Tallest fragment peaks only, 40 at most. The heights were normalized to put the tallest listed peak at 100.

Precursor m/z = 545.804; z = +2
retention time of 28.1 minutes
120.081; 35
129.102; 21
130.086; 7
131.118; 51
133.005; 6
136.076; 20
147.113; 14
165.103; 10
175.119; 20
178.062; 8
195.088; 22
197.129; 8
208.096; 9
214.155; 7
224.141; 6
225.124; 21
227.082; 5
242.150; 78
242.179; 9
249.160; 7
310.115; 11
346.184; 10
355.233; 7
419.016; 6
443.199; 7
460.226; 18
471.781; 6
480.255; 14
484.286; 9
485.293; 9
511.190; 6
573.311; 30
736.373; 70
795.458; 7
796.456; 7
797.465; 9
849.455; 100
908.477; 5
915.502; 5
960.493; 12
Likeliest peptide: LQIYLNGNR
Confidence in the match: 0.99
Monoisotopic mass: 1089.5931 Da
Matched intensity: 57%
Cleavages seen: 6 of 8
Neutral mass: 1089.593 Da
Ion assignments:
120.081; 35 [unknown]
129.102; 21 [unknown]
130.086; 7 [unknown]
131.118; 51 [unknown]
133.005; 6 [unknown]
136.076; 20 [imm(Y)]
147.113; 14 [unknown]
165.103; 10 [unknown]
175.119; 20 [y1]
178.062; 8 [unknown]
195.088; 22 [unknown]
197.129; 8 [unknown]
208.096; 9 [unknown]
214.155; 7 [a2]
224.141; 6 [b2-H2O]
225.124; 21 [b2-NH3]
227.082; 5 [unknown]
242.150; 78 [b2]
242.179; 9 [unknown]
249.160; 7 [unknown]
310.115; 11 [unknown]
346.184; 10 [y3]
355.233; 7 [b3]
419.016; 6 [unknown]
443.199; 7 [y4-NH3]
460.226; 18 [y4]
471.781; 6 [unknown]
480.255; 14 [unknown]
484.286; 9 [unknown]
485.293; 9 [unknown]
511.190; 6 [unknown]
573.311; 30 [y5]
736.373; 70 [y6]
795.458; 7 [unknown]
796.456; 7 [unknown]
797.465; 9 [unknown]
849.455; 100 [y7]
908.477; 5 [unknown]
915.502; 5 [unknown]
960.493; 12 [y8-NH3]

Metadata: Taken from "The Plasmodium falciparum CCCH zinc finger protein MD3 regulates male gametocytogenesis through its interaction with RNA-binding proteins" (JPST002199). Experimental condition: organism: Plasmodium falciparum. Protease: trypsin. The peptide ions were fragmented by HCD.